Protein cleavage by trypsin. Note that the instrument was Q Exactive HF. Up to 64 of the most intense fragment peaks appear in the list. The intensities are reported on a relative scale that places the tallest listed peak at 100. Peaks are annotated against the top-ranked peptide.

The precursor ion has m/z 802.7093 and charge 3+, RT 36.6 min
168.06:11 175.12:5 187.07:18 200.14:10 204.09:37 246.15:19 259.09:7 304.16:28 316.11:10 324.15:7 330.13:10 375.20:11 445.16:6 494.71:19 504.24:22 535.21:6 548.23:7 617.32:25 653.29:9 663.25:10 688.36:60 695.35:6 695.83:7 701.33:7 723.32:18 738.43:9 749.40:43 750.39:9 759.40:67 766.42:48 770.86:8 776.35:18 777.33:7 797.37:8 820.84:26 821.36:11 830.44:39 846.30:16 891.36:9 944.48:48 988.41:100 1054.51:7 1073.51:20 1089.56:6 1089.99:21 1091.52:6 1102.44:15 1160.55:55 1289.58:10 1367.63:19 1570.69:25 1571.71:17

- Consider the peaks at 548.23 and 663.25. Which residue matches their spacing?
  Subtraction gives 115.02, which matches the residue mass of aspartate (D) (115.03).

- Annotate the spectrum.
  175.12 (y1 +R); 304.16 (y2 +E); 548.23 (y4 +ED); 663.25 (y5 +D); 891.36 (y7 +DL); 988.41 (y8 +P); 494.71 (y8^2); 820.84 (y14^2); 1089.99 (y19^2); 766.42 (b7); 1089.56 (b10 +PPE); 749.40 (b7-NH3); 375.20 (b7-NH3^2); 701.33 (b13-NH3^2); 200.14 (a2); 324.15 (internal PPE); 653.29 (internal PPETNN)

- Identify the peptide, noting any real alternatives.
  QVADRPVPPETNNPDLDEDER (near certain)
Apparently also in the isolation window: ADEESENAAALEEAR, charge 2, m/z 802.86; its peaks: 187.07 (b2); 246.15 (y2); 316.11 (b3); 445.16 (b4); 504.24 (y4); 617.32 (y5); 688.36 (y6); 759.40 (y7); 846.30 (b8); 944.48 (y9); 1073.51 (y10); 1160.55 (y11); 1289.58 (y12)